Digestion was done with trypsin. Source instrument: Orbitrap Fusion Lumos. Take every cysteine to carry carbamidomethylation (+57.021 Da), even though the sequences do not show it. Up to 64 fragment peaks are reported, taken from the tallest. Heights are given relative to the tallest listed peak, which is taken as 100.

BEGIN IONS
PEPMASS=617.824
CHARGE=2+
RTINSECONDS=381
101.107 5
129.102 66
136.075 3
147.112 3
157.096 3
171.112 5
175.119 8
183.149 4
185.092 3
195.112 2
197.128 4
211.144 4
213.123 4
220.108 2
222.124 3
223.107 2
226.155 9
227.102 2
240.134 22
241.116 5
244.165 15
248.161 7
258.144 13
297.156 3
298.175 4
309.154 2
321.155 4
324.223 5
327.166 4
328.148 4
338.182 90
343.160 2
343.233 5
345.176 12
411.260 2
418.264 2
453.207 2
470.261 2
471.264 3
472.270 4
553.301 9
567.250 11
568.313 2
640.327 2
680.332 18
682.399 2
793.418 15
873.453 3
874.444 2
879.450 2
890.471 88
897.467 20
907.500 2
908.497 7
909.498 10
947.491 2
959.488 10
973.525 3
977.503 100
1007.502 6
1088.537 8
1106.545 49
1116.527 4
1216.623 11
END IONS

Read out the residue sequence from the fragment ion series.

The precursor, m/z 617.824 with charge state 2+, has neutral mass 1233.633 Da.

y ladder as read from the C-terminus, with water plus a proton (19.018) as the base:
y1 175.119: +156.101 = R
y2 338.182: +163.063 = Y
y3 453.207: +115.025 = D
y4 567.250: +114.043 = N
y5 680.332: +113.082 = L/I
y6 793.418: +113.086 = L/I
y7 890.471: +97.053 = P
y8 977.503: +87.032 = S
y9 1106.545: +129.042 = E
Gap between the last y ion and the whole peptide (MH+): 128.10 = K

b series, N-terminal end first, starting from the mass of a proton (1.007):
b2 258.144: +257.137 = a gap that could be E + K, or R + T
b3 345.176: +87.032 = S
b ion 897.467: +552.291 = a gap, left open
What remains between the final b ion and the whole peptide (MH+, less water)? 319.16 = a gap that could be R + Y

KESPLLNDYR, calculated mass 1233.635 Da, is the peptide that was matched. These steps cannot tell L from I.

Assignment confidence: 0.99
What each peak is: 101.107 [a1], 136.075 [Imm-Y], 157.096 [SP-CO internal], 175.119 [y1], 183.149 [PL-CO internal], 185.092 [SP internal], 211.144 [PL internal], 240.134 [b2-H2O], 241.116 [b2-NH3], 258.144 [b2], 298.175 [SPL internal], 321.155 [y2-NH3], 327.166 [b3-H2O], 328.148 [b3-NH3], 338.182 [y2], 343.160 [LND internal], 345.176 [b3], 411.260 [SPLL internal], 453.207 [y3], 567.250 [y4], 680.332 [y5], 793.418 [y6], 879.450 [b8-H2O], 890.471 [y7], 897.467 [b8], 959.488 [y8-H2O], 977.503 [y8], 1088.537 [y9-H2O], 1106.545 [y9]